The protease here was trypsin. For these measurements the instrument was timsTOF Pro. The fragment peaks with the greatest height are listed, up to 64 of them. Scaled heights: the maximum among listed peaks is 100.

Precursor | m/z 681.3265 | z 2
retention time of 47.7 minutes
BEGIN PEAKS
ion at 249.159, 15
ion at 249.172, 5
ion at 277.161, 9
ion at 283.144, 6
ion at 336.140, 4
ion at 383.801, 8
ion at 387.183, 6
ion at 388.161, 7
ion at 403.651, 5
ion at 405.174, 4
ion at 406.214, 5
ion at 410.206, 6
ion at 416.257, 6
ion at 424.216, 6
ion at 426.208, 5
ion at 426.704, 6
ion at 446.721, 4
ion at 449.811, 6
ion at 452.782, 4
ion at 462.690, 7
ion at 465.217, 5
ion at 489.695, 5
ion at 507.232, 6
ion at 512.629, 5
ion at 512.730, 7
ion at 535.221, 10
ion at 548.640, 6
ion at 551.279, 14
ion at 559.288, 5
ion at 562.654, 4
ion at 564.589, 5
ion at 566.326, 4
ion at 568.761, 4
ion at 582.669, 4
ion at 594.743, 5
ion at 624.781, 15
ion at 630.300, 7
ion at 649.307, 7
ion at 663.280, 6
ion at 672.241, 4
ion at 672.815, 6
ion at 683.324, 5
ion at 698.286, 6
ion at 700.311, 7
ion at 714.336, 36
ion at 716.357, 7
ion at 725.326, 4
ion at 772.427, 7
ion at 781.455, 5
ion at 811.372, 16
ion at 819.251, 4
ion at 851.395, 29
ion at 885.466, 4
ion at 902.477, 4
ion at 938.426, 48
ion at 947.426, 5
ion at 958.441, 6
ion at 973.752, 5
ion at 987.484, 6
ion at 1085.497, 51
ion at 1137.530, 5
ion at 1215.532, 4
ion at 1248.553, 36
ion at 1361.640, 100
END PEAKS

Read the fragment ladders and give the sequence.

The neutral mass is 1360.638 Da for the 2+ precursor at m/z 681.3265.

y-ion ladder, read starting at the C-terminus, from H2O plus a proton (19.018):
y? 551.279: +532.261 = an unread stretch
y? 714.336: +163.057 = Y
y? 851.395: +137.059 = H
y? 938.426: +87.031 = S
y? 1085.497: +147.071 = F
y? 1248.553: +163.056 = Y
Intact peptide (MH+) less the final y ion: 113.09 = L/I

The b ions, taken from the N-terminus, build up from a proton (1.007):
b? 424.216: +423.209 = an unread stretch
b? 811.372: +387.156 = an unread stretch
b? 958.441: +147.069 = F
b? 1215.532: +257.091 = possibly C(+57.02) + P, or E + Q
End of the b ladder to MH+ - H2O: 128.10 = K

What the steps support is LYFSHYF<gap 257.091>K; they leave the rest open. L = Leu or Ile.

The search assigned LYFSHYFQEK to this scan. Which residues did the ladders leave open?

Gap 257.091 -> QE (257.101)
The peptide's calculated mass is 1360.645 Da.

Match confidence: very strong
What each peak is: prec at 1361.64; y8 at 1085.50; y7 at 938.43; y5 at 714.34; y9 at 1248.55; y6 at 851.40; b6 at 811.37; y9++ at 624.78; a2 at 249.16; y4 at 551.28; internal YFSH at 535.22; b5-H2O at 630.30; prec-NH3++ at 672.82; y3-NH3 at 387.18; b7 at 958.44; b3 at 424.22; y6++ at 426.21; b3-H2O at 406.21; internal FQE at 405.17; b9 at 1215.53